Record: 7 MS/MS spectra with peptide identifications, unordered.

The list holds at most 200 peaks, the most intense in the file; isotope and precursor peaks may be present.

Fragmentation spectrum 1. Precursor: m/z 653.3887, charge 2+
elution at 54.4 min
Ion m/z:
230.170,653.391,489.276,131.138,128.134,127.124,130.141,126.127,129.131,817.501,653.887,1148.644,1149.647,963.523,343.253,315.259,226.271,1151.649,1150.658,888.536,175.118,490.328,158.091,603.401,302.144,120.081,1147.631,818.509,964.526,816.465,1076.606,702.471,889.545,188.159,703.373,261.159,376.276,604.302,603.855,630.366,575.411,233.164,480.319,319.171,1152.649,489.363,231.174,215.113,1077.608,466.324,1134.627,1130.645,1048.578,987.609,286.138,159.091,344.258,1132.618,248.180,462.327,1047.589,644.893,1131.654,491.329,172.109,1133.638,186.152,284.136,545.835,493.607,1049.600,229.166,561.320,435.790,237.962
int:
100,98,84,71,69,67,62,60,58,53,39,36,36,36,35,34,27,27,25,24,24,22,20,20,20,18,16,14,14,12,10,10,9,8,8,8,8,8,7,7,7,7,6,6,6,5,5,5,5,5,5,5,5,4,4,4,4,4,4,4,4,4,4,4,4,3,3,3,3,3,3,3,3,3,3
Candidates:
#1 [+229.1629]-IFLVDAVSGR, 99%
Calculated mass: 1304.7655 Da | Measured neutral mass: 1304.763 Da
Ions assigned:
175.118: y1
319.171: y3
489.276: y5
604.302: y6
703.373: y7
963.523: y9
343.253: b1
603.401: b3
702.471: b4
817.501: b5
888.536: b6
987.609: b7
158.091: y1-NH3
215.113: y2-NH3
302.144: y3-NH3
315.259: a1
462.327: a2
575.411: a3
653.391: precursor^2
233.164: int(FL-CO)
261.159: int(FL)
286.138: int(VDA)
120.081: imm F
230.170: cleaved tag
126.127: tag reporter
127.124: tag reporter
128.134: tag reporter
129.131: tag reporter
130.141: tag reporter
131.138: tag reporter
231.174: cleaved tag+i
344.258: b1+i
653.887: precursor^2+i
818.509: b5+i
889.545: b6+i
964.526: y9+i

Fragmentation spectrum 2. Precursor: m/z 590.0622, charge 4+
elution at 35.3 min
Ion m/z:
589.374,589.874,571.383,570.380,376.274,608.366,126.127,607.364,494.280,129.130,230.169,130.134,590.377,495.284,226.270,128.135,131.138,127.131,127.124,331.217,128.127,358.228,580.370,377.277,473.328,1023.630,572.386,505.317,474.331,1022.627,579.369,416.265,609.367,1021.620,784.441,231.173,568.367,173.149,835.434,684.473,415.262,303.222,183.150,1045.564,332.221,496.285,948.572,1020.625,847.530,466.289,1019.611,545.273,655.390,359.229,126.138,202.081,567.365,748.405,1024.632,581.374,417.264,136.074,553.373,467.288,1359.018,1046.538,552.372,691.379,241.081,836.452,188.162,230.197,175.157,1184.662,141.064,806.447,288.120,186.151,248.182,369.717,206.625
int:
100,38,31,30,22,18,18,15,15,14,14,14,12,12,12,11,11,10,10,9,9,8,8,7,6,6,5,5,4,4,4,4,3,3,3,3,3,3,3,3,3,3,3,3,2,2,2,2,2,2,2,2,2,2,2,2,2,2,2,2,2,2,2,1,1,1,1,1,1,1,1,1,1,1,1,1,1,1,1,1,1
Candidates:
#1 [+229.1629]-QPLSEASNQQPLSGGEEK[+229.1629], 99%
Calculated mass: 2356.2276 Da | Measured neutral mass: 2356.220 Da
Ions assigned:
376.274: y1
505.317: y2
691.379: y4
748.405: y5
835.434: y6
1045.564: y8
358.228: b1
568.367: b3
655.390: b4
784.441: b5
230.169: cleaved tag
126.127: tag reporter
127.124: tag reporter
127.131: tag reporter
128.127: tag reporter
128.135: tag reporter
129.130: tag reporter
130.134: tag reporter
131.138: tag reporter
231.173: cleaved tag+i
359.229: b1+i
377.277: y1+i

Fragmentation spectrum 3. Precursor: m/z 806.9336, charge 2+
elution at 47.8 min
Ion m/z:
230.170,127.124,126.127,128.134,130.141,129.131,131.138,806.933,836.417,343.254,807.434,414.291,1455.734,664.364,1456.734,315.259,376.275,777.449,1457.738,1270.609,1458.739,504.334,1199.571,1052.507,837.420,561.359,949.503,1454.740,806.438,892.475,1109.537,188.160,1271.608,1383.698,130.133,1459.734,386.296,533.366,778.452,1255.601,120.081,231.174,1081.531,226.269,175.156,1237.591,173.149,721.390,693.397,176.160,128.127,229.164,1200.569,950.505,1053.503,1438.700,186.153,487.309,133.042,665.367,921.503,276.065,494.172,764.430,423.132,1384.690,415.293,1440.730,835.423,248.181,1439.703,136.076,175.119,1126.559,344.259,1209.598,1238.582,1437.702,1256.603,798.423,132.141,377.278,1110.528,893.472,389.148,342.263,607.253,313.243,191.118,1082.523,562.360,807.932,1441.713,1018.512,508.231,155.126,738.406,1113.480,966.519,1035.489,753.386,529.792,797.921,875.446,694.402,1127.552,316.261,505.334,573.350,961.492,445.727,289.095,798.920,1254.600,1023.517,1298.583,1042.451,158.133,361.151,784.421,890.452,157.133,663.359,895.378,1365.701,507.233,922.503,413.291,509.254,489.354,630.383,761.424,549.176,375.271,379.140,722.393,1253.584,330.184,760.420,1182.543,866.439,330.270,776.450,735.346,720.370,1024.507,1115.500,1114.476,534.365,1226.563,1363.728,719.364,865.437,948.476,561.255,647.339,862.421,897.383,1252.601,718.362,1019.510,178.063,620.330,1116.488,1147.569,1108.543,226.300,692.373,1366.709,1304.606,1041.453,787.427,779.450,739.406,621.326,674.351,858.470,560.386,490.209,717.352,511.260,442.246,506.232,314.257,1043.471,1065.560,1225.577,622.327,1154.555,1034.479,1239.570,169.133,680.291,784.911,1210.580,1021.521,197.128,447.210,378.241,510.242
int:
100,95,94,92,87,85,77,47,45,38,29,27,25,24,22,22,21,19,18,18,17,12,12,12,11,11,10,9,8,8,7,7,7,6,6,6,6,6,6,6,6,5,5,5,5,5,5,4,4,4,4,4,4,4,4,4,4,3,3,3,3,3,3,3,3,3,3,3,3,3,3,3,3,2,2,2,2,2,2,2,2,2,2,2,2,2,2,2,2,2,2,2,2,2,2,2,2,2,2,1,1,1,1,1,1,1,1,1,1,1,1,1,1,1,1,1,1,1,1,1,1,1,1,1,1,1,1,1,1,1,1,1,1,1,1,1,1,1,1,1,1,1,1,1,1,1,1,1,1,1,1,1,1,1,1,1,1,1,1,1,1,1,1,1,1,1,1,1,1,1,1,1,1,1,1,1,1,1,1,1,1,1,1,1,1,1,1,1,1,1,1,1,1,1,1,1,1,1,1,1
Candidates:
#1 [+229.1629]-LAFC[+57.0215]DIC[+57.0215]QK[+229.1629], 99%
Calculated mass: 1611.8519 Da | Measured neutral mass: 1611.853 Da
Ions assigned:
376.275: y1
504.334: y2
664.364: y3
777.449: y4
892.475: y5
1052.507: y6
1199.571: y7
1270.609: y8
343.254: b1
414.291: b2
561.359: b3
721.390: b4
836.417: b5
949.503: b6
1109.537: b7
1237.591: b8
487.309: y2-NH3
647.339: y3-NH3
760.420: y4-NH3
875.446: y5-NH3
1182.543: y7-NH3
1252.601: y8-H2O
1253.584: y8-NH3
315.259: a1
386.296: a2
533.366: a3
693.397: a4
921.503: a6
1081.531: a7
1209.598: a8
797.921: precursor-H2O^2
798.423: precursor-NH3^2
806.933: precursor^2
276.065: int(C[+57.0215]D)
289.095: int(C[+57.0215]Q)
379.140: int(AFC[+57.0215])
389.148: int(C[+57.0215]DI)
423.132: int(FC[+57.0215]D)
494.172: int(AFC[+57.0215]D)
549.176: int(C[+57.0215]DIC[+57.0215])
120.081: imm F
133.042: imm C(cam)
230.170: cleaved tag
126.127: tag reporter
127.124: tag reporter
128.127: tag reporter
128.134: tag reporter
129.131: tag reporter
130.133: tag reporter
130.141: tag reporter
131.138: tag reporter
132.141: tag reporter+i
231.174: cleaved tag+i
316.261: a1+i
344.259: b1+i
377.278: y1+i
415.293: b2+i
505.334: y2+i
534.365: a3+i
562.360: b3+i
665.367: y3+i
694.402: a4+i
722.393: b4+i
778.452: y4+i
779.450: y4+2i
798.920: precursor-NH3^2+i
807.434: precursor^2+i
807.932: precursor^2+2i
837.420: b5+i
893.472: y5+i
922.503: a6+i
950.505: b6+i
1053.503: y6+i
1200.569: y7+i
1271.608: y8+i

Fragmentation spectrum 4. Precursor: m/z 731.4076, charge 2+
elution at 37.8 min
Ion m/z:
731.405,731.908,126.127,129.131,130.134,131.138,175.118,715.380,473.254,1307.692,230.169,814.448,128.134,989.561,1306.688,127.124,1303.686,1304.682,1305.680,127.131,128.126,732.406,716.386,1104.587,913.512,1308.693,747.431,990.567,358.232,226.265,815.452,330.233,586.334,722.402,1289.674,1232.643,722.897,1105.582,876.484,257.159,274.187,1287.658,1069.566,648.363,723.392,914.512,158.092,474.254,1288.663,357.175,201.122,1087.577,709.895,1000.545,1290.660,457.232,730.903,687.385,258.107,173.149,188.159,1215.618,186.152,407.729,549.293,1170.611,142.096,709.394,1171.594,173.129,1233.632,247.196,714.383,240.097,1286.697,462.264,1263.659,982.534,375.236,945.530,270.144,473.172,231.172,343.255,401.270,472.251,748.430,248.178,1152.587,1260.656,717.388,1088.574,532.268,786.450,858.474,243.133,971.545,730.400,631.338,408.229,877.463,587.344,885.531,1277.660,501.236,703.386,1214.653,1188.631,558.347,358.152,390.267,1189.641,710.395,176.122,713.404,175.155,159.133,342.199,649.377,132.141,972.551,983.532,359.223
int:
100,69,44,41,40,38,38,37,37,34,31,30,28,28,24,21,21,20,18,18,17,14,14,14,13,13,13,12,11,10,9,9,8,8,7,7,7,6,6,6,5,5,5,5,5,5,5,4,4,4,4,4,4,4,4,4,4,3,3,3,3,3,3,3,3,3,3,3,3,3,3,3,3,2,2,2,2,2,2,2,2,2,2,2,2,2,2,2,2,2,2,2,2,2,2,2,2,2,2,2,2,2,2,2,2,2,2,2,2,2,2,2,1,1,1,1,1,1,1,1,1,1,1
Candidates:
#1 [+229.1629]-QDLEVVSSTVR, 99%
Calculated mass: 1460.8038 Da | Measured neutral mass: 1460.801 Da
Ions assigned:
175.118: y1
274.187: y2
375.236: y3
462.264: y4
549.293: y5
648.363: y6
747.431: y7
876.484: y8
989.561: y9
1104.587: y10
358.232: b1
473.254: b2
586.334: b3
715.380: b4
814.448: b5
913.512: b6
1000.545: b7
1087.577: b8
1188.631: b9
158.092: y1-NH3
257.159: y2-NH3
532.268: y5-NH3
631.338: y6-NH3
858.474: y8-H2O
971.545: y9-H2O
982.534: b7-H2O
1069.566: b8-H2O
1170.611: b9-H2O
1171.594: b9-NH3
330.233: a1
558.347: a3
687.385: a4
786.450: a5
972.551: a7
722.402: precursor-H2O^2
731.405: precursor^2
173.129: int(TV-CO)
201.122: int(TV)
243.133: int(LE)
342.199: int(LEV)
230.169: cleaved tag
126.127: tag reporter
127.124: tag reporter
127.131: tag reporter
128.126: tag reporter
128.134: tag reporter
129.131: tag reporter
130.134: tag reporter
131.138: tag reporter
132.141: tag reporter+i
176.122: y1+i
231.172: cleaved tag+i
474.254: b2+i
716.386: b4+i
717.388: b4+2i
722.897: precursor-H2O^2+i
731.908: precursor^2+i
732.406: precursor^2+2i
748.430: y7+i
815.452: b5+i
914.512: b6+i
983.532: b7-H2O+i
990.567: y9+i
1088.574: b8+i
1105.582: y10+i
1189.641: b9+i

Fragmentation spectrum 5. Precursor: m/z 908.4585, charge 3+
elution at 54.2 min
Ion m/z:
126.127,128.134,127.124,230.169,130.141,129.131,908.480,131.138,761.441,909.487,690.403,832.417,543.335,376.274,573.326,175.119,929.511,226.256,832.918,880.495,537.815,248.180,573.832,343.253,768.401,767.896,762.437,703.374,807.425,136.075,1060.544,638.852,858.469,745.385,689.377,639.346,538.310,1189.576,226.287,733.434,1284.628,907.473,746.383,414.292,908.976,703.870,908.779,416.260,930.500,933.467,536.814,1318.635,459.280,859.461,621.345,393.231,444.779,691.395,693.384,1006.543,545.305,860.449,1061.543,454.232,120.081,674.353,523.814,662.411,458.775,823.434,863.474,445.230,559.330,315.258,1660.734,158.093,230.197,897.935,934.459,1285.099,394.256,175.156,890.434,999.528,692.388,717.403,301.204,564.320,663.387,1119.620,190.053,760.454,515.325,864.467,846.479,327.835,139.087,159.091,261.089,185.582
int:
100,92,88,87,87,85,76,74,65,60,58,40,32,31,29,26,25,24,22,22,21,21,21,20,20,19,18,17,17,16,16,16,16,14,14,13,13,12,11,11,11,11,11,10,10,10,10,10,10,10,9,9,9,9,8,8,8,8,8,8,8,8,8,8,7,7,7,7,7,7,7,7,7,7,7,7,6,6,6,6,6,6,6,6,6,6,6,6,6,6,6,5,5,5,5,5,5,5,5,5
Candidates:
#1 [+229.1629]-AK[+229.1629]EEASAMEEEMALAEEQLR, 99%
Calculated mass: 2722.3559 Da | Measured neutral mass: 2722.354 Da
Ions assigned:
175.119: y1
416.260: y3
545.305: y4
674.353: y5
745.385: y6
858.469: y7
929.511: y8
1060.544: y9
1189.576: y10
1318.635: y11
301.204: b1
394.256: b3^2
458.775: b4^2
537.815: b6^2
573.326: b7^2
638.852: b8^2
703.374: b9^2
767.896: b10^2
832.417: b11^2
897.935: b12^2
933.467: b13^2
158.093: y1-NH3
564.320: b7-H2O^2
230.169: cleaved tag
126.127: tag reporter
127.124: tag reporter
128.134: tag reporter
129.131: tag reporter
130.141: tag reporter
131.138: tag reporter
573.832: b7^2+i
703.870: b9^2+i
746.383: y6+i
768.401: b10^2+i
832.918: b11^2+i
1061.543: y9+i

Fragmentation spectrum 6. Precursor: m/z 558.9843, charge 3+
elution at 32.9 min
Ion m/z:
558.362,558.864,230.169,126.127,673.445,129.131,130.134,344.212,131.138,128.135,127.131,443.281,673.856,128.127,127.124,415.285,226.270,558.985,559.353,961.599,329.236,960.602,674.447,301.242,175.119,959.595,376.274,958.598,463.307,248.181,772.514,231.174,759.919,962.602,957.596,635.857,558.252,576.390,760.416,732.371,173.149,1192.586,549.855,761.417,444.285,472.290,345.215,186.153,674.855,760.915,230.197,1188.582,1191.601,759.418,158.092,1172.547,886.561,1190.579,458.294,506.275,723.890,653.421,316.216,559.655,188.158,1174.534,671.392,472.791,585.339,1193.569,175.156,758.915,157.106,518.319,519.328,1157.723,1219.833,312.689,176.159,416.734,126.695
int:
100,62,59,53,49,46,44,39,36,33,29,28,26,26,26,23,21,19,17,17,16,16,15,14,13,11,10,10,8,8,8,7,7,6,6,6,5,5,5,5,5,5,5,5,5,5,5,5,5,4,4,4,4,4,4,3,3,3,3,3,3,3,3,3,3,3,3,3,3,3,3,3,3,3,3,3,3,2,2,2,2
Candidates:
#1 [+229.1629]-VPC[+57.0215]K[+229.1629]PETVMR, 95%
Calculated mass: 1673.9363 Da | Measured neutral mass: 1673.931 Da
Ions assigned:
175.119: y1
506.275: y4
732.371: y6
673.856: y9^2
329.236: b1
472.290: b4^2
585.339: b6^2
635.857: b7^2
157.106: y1-H2O
158.092: y1-NH3
301.242: a1
558.985: precursor^3
230.169: cleaved tag
126.127: tag reporter
127.124: tag reporter
127.131: tag reporter
128.127: tag reporter
128.135: tag reporter
129.131: tag reporter
130.134: tag reporter
131.138: tag reporter
231.174: cleaved tag+i
472.791: b4^2+i

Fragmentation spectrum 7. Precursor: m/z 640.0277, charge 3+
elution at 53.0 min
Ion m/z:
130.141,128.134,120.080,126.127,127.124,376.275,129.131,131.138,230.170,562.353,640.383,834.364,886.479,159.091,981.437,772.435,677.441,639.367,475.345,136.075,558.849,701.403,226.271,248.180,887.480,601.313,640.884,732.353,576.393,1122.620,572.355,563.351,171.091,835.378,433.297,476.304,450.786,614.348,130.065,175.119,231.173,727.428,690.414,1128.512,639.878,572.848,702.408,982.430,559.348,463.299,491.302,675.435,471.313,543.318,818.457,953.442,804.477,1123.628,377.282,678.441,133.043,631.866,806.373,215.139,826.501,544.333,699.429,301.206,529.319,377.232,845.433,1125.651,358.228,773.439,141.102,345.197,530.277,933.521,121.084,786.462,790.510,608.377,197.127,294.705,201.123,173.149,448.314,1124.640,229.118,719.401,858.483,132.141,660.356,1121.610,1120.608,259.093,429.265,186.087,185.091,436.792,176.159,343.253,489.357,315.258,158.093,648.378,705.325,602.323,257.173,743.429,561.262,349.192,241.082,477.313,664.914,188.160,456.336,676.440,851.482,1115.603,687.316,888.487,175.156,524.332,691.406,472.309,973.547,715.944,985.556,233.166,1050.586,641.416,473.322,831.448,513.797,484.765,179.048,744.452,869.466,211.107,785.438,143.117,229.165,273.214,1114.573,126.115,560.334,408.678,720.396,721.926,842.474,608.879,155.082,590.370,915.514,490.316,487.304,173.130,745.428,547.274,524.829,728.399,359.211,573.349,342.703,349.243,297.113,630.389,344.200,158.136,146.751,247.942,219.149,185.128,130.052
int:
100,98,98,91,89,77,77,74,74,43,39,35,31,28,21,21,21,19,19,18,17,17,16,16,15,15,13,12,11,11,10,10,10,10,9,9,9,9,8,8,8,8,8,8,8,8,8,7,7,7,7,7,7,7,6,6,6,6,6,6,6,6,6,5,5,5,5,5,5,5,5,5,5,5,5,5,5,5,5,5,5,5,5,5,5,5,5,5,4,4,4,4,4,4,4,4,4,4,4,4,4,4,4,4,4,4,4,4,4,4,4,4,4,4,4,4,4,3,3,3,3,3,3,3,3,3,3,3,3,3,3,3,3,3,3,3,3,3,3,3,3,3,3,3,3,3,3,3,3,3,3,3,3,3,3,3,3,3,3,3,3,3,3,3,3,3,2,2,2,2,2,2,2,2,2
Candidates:
#1 [+229.1629]-QLTEANVEEIWK[+229.1629], 99%
Calculated mass: 1917.0613 Da | Measured neutral mass: 1917.061 Da
Ions assigned:
376.275: y1
562.353: y2
675.435: y3
804.477: y4
933.521: y5
358.228: b1
471.313: b2
572.355: b3
701.403: b4
772.435: b5
886.479: b6
985.556: b7
1114.573: b8
786.462: y4-H2O
915.514: y5-H2O
869.466: b6-NH3
858.483: a6
159.091: imm W
230.170: cleaved tag
126.115: tag reporter
126.127: tag reporter
127.124: tag reporter
128.134: tag reporter
129.131: tag reporter
130.141: tag reporter
131.138: tag reporter
132.141: tag reporter+i
231.173: cleaved tag+i
377.282: y1+i
563.351: y2+i
676.440: y3+i
702.408: b4+i
773.439: b5+i
887.480: b6+i
888.487: b6+2i

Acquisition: The sample originates from Homo sapiens. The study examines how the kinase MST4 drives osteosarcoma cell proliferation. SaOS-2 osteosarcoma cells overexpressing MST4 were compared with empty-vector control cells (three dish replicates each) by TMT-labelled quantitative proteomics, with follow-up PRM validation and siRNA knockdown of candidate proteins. Conditions of this sample: strain: SaOS-2; material: osteosarcoma cells; tmt mix: MST4 overexpression and empty vector control, three replicates each. Enzymatic digestion was performed using trypsin. Fragmentation was carried out by HCD, with Orbitrap Fusion as the instrument.